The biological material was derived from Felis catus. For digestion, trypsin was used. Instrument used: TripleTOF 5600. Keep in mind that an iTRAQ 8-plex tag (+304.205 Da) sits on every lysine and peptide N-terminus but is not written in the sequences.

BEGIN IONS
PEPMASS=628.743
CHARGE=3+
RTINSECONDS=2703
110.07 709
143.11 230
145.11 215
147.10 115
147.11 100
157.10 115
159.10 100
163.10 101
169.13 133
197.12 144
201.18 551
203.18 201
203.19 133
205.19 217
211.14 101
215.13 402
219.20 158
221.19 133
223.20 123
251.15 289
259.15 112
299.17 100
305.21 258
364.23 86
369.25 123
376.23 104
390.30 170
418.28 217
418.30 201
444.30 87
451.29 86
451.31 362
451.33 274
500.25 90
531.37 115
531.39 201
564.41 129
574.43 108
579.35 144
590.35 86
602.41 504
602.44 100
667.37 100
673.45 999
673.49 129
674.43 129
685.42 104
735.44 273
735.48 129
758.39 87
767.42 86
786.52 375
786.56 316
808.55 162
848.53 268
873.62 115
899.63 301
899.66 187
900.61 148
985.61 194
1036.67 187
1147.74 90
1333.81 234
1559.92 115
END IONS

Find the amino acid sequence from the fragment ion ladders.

The precursor is at m/z 628.743, its charge is 3+, and its neutral mass is 1883.207 Da.

The y series goes from the C-terminus, and its starting value is water plus a proton (19.018):
y1 451.31: +432.29 = K(+304.21)
y2 564.41: +113.10 = L/I
y4 735.48: +171.07 = possibly G + N (order not shown)
y6 985.61: +250.13 = possibly H + L/I (order not shown)
From the final y ion to the full peptide (MH+): 898.60 = an unassigned stretch

The b-ion series, read from the N-terminus, with a start of 1.007 (one proton):
b1 418.30: +417.29 = L/I with the terminal +304.21
b3 602.41: +184.11 = possibly A + L/I (order not shown)
b4 673.45: +71.04 = A
b6 899.63: +226.18 = a gap consistent with L/I + L/I
b7 1036.67: +137.04 = H

Between the cleavages of b 1036.67 and y 735.48, by the precursor mass: 113.07 = L/I

So far the sequence reads L[184.11 Da]A[226.18 Da]HL[171.07 Da]LK, with masses in place of the unread parts. I and L are not distinguished.

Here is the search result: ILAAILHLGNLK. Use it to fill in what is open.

LA weighs 184.121, for the gap of 184.11.
IL weighs 226.168, for the gap of 226.18.
GN weighs 171.064, for the gap of 171.07.
Calculated mass 1883.218 Da; observed 1883.207 Da.

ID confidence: firm
Ions assigned: 673.45 b4 | 110.07 immonium H | 602.41 b3 | 451.31 y1 | 899.63 b6 | 418.30 b1 | 985.61 y6 | 1036.67 b7 | 390.30 a1 | 564.41 y2 | 735.48 y4 | 369.25 internal-LAAI | 574.43 a3